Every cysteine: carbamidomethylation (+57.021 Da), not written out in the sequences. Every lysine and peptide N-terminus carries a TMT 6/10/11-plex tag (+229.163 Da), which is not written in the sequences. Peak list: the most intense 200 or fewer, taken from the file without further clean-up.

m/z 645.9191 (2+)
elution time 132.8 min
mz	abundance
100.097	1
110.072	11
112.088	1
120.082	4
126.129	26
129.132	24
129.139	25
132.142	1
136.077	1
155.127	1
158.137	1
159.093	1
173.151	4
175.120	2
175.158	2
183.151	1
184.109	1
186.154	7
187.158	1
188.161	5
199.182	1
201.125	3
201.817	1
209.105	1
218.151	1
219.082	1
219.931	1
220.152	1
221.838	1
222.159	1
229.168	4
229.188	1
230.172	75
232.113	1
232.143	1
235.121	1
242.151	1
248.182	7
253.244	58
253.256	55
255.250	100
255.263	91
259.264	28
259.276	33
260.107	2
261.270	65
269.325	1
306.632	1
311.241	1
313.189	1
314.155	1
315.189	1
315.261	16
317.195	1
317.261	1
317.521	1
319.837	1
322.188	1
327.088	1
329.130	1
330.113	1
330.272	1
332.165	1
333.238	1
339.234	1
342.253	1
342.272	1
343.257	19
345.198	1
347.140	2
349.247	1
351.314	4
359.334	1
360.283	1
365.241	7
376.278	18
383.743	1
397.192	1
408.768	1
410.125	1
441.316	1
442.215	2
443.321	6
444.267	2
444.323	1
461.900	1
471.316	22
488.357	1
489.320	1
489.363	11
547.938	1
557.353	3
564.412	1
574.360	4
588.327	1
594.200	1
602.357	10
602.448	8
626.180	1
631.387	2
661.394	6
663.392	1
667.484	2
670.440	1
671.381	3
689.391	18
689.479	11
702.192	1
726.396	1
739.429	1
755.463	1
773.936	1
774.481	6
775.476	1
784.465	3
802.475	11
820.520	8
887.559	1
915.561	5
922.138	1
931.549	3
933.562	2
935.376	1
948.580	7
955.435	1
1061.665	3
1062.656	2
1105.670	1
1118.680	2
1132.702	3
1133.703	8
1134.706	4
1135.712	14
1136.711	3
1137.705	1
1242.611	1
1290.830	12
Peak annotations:
mz,ion
126.129,reporter
129.132,reporter
129.139,reporter
230.172,tag ion
314.155,internal MSL-18
315.261,a1
329.130,internal QMS-18
332.165,internal MSL
343.257,b1
347.140,internal QMS
376.278,y1
443.321,a2
444.323,a2 M+1
471.316,b2
489.363,y2
574.360,a3
602.357,b3
602.448,y3
661.394,a4
671.381,b4-18
689.391,b4
689.479,y4
774.481,a5
784.465,b5-18
802.475,b5
820.520,y5
887.559,a6
915.561,b6
931.549,y6-17
948.580,y6
1290.830,prec
Call: LQMSLLK [0.99]
Modifications: only the fixed ones
Chemical formula: C53[13C]8H109N11[15N]2O14S
Monoisotopic mass: 1289.8147 Da
Bond coverage: 6 of 6
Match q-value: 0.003
Stretches of unproven order: none

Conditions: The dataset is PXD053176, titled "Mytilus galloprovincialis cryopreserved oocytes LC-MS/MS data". Sampled organism(s): Mytilus galloprovincialis. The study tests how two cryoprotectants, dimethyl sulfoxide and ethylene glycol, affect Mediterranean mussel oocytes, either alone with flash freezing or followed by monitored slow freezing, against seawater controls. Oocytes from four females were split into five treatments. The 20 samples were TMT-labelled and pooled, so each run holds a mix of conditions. Conditions of this sample: material: oocytes; multiplexed conditions: seawater control, DMSO 1.5 M, ethylene glycol 1.5 M, each cryoprotectant with flash freezing or monitored slow freezing; fraction: 8. Proteins were proteolysed with trypsin. Run on LTQ Orbitrap Elite.